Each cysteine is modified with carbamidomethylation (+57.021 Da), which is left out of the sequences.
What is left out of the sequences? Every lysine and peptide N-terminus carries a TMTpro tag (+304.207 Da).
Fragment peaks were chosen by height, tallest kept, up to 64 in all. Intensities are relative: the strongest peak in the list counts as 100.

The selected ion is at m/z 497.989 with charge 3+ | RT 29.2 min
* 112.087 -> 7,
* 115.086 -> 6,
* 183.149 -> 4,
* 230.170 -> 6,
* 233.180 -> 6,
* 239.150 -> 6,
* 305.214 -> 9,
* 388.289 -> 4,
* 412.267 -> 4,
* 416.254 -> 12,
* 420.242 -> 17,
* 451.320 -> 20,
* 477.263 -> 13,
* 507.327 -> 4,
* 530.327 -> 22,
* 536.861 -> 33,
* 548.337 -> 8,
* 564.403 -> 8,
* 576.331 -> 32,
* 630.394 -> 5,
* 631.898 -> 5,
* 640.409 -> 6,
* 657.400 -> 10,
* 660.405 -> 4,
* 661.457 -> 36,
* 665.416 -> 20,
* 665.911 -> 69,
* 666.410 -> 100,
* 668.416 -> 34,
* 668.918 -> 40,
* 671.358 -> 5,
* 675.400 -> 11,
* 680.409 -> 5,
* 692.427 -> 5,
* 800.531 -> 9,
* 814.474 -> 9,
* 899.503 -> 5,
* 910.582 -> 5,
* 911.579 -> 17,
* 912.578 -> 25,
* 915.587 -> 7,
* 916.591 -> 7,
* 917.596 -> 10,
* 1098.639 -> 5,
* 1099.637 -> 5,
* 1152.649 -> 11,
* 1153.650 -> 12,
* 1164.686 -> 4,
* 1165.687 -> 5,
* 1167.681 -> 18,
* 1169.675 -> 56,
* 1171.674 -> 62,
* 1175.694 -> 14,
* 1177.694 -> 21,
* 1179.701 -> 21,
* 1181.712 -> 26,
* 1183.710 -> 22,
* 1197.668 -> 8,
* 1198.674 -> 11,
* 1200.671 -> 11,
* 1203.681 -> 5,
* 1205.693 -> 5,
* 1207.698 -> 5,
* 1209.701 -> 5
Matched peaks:
y1	451.320
y2	564.403
y3	661.457
y7++	536.861
b1	420.242
b2	477.263
b3	576.331
b4	675.400
b5++	416.254
y4-NH3	800.531
b5-NH3	814.474
a3	548.337
GVVR internal	412.267
imm. R-NH3	112.087
intact tag	305.214
ID: DGVVRPLK - 0.99
Modifications: only the fixed ones
Elemental formula: C55[13C]14H120N14[15N]4O17
Monoisotopic mass: 1490.9430 Da
Intensity explained: 23%
Backbone bonds with an ion: 7 of 7
Taxon: Homo sapiens
Precursor neutral mass: 1490.945 Da
Order taken from the database: none

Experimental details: Organism of origin: Homo sapiens. Conditions of this sample: material: cells. The proteins were cleaved with trypsin. Fragmented using HCD.